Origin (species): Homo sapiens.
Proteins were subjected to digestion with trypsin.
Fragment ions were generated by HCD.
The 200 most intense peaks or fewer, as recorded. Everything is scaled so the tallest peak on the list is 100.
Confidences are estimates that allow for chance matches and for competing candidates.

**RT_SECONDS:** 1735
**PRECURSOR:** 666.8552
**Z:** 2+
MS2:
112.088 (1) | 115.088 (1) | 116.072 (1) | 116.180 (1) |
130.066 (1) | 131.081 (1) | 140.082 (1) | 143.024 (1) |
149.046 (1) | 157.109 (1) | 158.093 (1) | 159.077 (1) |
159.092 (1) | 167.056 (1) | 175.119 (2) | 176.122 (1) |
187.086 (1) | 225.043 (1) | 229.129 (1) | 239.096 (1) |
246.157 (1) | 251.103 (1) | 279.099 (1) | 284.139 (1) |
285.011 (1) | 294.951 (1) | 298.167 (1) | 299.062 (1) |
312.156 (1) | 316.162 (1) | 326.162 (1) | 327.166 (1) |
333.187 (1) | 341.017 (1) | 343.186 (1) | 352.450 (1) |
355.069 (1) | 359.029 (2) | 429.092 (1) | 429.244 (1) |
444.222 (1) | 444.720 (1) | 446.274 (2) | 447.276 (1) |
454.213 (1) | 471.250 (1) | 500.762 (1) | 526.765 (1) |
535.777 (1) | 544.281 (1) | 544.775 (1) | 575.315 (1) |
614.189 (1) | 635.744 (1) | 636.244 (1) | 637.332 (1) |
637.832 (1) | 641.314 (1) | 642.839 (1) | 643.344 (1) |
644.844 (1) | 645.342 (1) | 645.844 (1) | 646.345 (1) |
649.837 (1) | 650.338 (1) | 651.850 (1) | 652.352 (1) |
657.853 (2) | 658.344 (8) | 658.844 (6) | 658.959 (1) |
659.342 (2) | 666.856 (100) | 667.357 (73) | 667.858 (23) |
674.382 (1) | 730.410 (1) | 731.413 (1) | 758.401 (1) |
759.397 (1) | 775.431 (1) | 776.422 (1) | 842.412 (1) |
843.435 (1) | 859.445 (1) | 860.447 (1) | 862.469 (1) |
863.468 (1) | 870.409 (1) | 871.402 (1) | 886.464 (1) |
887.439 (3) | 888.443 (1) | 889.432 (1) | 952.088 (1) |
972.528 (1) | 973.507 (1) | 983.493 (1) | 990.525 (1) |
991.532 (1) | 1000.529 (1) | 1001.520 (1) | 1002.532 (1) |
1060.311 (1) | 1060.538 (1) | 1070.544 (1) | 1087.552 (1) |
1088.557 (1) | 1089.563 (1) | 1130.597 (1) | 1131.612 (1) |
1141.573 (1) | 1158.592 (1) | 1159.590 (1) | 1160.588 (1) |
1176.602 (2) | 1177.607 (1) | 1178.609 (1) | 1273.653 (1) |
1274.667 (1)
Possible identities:
  RWQSTVEISAR, high, 99%
Monoisotopic mass: 1331.6946 Da | Error: +0.9 ppm | Intensity explained: 95% | Measured neutral mass: 1331.696 Da | Order not fixed by the main ion series: none
Peak assignments:
mz,ion
175.119,y_1
246.157,y_2
333.187,y_3
446.274,y_4
575.315,y_5
674.382,y_6
775.431,y_7
862.469,y_8
990.525,y_9
1176.602,y_10
343.186,b_2
471.250,b_3
758.401,b_6
887.439,b_7
444.222,b_7^2
1000.529,b_8
500.762,b_8^2
1087.552,b_9
544.281,b_9^2
1158.592,b_10
157.109,y_1-H2O
158.093,y_1-NH3
229.129,y_2-NH3
316.162,y_3-NH3
429.244,y_4-NH3
972.528,y_9-H2O
973.507,y_9-NH3
326.162,b_2-NH3
454.213,b_3-NH3
641.314,b_5-H2O
870.409,b_7-NH3
983.493,b_8-NH3
1070.544,b_9-NH3
535.777,b_9-NH3^2
1141.573,b_10-NH3
859.445,a_7
1130.597,a_10
657.853,precursor-H2O^2
658.344,precursor-NH3^2
666.856,precursor^2
131.081,int SA-CO
159.077,int SA
112.088,imm(R-NH3)
159.092,imm(W)
176.122,y_1 isotope
327.166,b_2-NH3 isotope
447.276,y_4 isotope
658.844,precursor-NH3^2 isotope
659.342,precursor-NH3^2 2nd isotope
667.357,precursor^2 isotope
667.858,precursor^2 2nd isotope
759.397,b_6 isotope
860.447,a_7 isotope
863.468,y_8 isotope
888.443,b_7 isotope
991.532,y_9 isotope
1088.557,b_9 isotope
1089.563,b_9 2nd isotope
1159.590,b_10 isotope
1160.588,b_10 2nd isotope
1177.607,y_10 isotope
1178.609,y_10 2nd isotope